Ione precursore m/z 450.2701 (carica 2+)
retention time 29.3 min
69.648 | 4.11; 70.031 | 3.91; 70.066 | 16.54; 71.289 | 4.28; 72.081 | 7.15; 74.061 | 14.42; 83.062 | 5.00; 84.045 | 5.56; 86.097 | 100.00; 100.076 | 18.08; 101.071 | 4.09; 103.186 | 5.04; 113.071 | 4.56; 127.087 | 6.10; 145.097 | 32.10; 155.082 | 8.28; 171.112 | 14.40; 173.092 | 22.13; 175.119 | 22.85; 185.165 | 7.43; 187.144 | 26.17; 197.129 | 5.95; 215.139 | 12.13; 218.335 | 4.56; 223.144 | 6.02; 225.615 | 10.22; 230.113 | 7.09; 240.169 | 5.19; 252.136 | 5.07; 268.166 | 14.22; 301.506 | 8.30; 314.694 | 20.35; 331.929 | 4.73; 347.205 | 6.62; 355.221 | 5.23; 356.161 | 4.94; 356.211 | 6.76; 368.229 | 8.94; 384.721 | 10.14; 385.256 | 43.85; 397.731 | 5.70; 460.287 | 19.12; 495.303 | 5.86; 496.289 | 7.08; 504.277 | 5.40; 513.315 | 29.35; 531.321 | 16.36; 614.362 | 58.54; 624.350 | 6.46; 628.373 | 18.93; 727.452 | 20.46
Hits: {"ATLTQPLR": 0.98}
Matched intensity: 66%
Backbone bonds with an ion: 5 of 7
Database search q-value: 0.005
From protein: Alpha/beta hydrolase (OGH68_32100, A0ABY6IIC4)
Species: Streptomyces peucetius
Observed mass: 898.526 Da
Order taken from the database: A1-T2, P6-L7
Peaks accounted for:
- immonium P, 70.066
- immonium T, 74.061
- immonium Q-NH3, 84.045
- immonium L/I, 86.097
- immonium Q, 101.071
- a2, 145.097
- b2-H2O, 155.082
- b2, 173.092
- y1, 175.119
- TL-CO internal, 187.144
- TL-H2O internal, 197.129
- TL internal, 215.139
- TQ internal, 230.113
- b3-H2O, 268.166
- y6-H2O²⁺, 355.221
- y3-NH3, 368.229
- y3, 385.256
- y4-H2O, 495.303
- y4-NH3, 496.289
- y4, 513.315
- y5, 614.362
- y6, 727.452

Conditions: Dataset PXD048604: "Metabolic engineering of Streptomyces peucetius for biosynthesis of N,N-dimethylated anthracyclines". Material from Streptomyces peucetius subsp. caesius was analysed. Peptides were produced with trypsin as the protease. Instrument: Q Exactive HF (fragmentation by HCD).